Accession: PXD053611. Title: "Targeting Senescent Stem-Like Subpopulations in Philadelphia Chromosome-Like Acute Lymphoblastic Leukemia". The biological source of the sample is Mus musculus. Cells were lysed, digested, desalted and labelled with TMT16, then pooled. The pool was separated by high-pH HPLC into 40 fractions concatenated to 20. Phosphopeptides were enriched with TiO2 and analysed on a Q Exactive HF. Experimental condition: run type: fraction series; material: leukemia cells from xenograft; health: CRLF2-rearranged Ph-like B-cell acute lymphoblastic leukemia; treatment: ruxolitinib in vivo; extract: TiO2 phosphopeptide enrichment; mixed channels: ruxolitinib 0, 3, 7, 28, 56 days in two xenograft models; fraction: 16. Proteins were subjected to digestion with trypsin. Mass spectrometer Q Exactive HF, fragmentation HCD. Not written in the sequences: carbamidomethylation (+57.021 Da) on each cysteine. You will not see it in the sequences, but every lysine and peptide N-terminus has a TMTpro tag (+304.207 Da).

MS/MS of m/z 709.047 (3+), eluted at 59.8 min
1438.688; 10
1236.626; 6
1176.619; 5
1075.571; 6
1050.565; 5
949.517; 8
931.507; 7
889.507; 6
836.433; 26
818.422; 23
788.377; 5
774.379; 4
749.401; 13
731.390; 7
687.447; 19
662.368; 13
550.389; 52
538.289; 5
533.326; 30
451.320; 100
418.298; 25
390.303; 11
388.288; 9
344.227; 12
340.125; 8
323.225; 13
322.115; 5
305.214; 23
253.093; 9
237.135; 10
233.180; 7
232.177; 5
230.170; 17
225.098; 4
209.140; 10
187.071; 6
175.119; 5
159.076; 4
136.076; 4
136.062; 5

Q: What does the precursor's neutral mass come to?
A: 2124.119 Da; that is (m/z − 1.00728) times 3.

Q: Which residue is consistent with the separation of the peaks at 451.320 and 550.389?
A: gap=99.069; residue=valine (V); residue mass=99.068

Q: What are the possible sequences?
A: IDESSLTGESDHVK
Chance of being right: 99%

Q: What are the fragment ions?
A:
  451.320 y1 +K
  550.389 y2 +V
  687.447 y3 +H
  344.227 y3^2+
  889.507 y5 +SD
  1075.571 y7 +GE
  538.289 y7^2+
  1176.619 y8 +T
  418.298 b1 +I
  533.326 b2 +D
  662.368 b3 +E
  749.401 b4 +S
  836.433 b5 +S
  949.517 b6 +L
  1050.565 b7 +T
  1236.626 b9 +GE
  1438.688 b11 +SD
  788.377 b12^2+ +H
  731.390 b4-H2O
  818.422 b5-H2O
  931.507 b6-H2O
  390.303 a1
  159.076 internal TG
  187.071 internal GE
  209.140 internal HV-CO
  225.098 internal DH-CO
  237.135 internal HV
  253.093 internal DH
  322.115 internal SDH-H2O
  340.125 internal SDH
  305.214 cleaved tag